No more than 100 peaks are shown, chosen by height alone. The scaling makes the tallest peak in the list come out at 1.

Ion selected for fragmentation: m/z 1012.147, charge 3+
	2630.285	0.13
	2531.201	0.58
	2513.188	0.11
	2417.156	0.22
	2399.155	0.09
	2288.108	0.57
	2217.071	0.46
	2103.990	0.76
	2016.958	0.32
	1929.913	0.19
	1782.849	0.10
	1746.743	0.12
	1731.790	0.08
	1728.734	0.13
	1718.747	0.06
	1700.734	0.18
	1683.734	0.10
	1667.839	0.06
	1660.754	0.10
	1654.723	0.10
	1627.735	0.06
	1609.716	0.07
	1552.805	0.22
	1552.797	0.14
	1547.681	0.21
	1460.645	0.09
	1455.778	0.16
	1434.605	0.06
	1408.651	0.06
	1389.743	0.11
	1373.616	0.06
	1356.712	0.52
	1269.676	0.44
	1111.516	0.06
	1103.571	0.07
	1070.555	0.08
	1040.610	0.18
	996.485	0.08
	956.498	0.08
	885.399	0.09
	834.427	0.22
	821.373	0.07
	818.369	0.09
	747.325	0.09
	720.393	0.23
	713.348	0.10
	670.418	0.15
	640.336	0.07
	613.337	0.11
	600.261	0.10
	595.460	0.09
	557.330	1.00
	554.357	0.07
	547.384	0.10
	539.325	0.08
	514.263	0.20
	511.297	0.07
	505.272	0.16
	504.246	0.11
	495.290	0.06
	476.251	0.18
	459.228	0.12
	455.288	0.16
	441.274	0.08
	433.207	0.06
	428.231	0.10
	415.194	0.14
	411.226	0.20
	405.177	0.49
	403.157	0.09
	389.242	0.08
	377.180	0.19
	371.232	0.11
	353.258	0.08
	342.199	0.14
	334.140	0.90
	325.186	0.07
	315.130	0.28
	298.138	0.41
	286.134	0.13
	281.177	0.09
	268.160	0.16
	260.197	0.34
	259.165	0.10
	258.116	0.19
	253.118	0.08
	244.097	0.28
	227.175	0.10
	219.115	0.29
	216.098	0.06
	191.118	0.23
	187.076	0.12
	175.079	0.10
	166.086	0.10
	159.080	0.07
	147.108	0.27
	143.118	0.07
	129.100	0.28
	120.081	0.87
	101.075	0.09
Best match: FADAVNEALSSFDDYSFDRDVLPAELK - very high, 99%
PTMs: none | Formula: C136H200N32O47 | Theoretical neutral mass: 3033.4244 Da | Share of listed intensity explained: 56%
Fragment matches:
120.081 imm F
191.118 a2+
219.115 b2+
260.197 y2+
298.138 internal PAE
315.130 internal NEA
334.140 b3+
371.232 y3-H2O+
377.180 a4+
389.242 y3+
405.177 b4+
411.226 internal LPAE
476.251 a5+
504.246 b5+
539.325 y5-H2O+
557.330 y5+
670.418 y6+
747.325 b7+
818.369 b8+
834.427 y14++
1040.610 y9+
1389.743 y12+
1552.797 y13+
1667.839 y14+
1782.849 y15+
1929.913 y16+
2016.958 y17+
2103.990 y18+
2217.071 y19+
2288.108 y20+
2399.155 y21-H2O+
2417.156 y21+
2513.188 y22-H2O+
2531.201 y22+
2630.285 y23+

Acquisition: The digesting enzyme was trypsin.